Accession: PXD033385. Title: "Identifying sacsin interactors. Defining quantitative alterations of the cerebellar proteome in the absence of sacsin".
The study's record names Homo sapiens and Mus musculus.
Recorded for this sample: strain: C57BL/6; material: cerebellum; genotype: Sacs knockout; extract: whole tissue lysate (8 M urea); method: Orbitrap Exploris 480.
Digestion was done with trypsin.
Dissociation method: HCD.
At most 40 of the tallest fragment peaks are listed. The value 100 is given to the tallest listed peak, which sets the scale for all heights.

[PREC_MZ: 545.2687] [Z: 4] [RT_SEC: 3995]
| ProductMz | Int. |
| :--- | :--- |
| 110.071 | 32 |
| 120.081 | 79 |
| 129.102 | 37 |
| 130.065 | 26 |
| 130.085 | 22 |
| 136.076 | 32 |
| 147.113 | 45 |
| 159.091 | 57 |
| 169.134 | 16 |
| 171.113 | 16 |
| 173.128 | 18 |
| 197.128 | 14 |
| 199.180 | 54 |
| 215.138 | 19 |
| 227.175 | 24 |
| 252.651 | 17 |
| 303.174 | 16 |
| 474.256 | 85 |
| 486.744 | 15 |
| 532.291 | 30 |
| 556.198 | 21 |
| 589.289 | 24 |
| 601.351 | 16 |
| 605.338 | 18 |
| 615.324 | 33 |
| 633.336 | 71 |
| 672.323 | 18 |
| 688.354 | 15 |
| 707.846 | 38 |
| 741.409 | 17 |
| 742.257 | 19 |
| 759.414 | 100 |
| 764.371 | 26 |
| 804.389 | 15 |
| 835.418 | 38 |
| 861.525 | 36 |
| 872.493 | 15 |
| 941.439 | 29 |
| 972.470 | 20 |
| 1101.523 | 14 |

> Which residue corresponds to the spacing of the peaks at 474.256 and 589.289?
The gap equals 115.033 and corresponds to aspartate (D), which has a residue mass of 115.027.

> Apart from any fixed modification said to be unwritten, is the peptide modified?
No, nothing to report.

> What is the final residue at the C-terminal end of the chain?
Lysine (K)

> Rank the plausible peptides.
VREFTMAEIEHFVDPTEK (confidence 0.99)

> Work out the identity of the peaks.
110.071 imm(H)
120.081 b2-NH3²⁺
129.102 y1-H2O
130.085 y1-NH3
147.113 y1
474.256 y4
486.744 y8²⁺
532.291 b4
589.289 y5
605.338 a5
615.324 b5-H2O
633.336 b5
672.323 b11²⁺
688.354 y6
707.846 y12²⁺
764.371 b6
835.418 b7
972.470 y8
1101.523 y9

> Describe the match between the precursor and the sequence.
A theoretical m/z of 545.2689 puts the error at -0.3 ppm.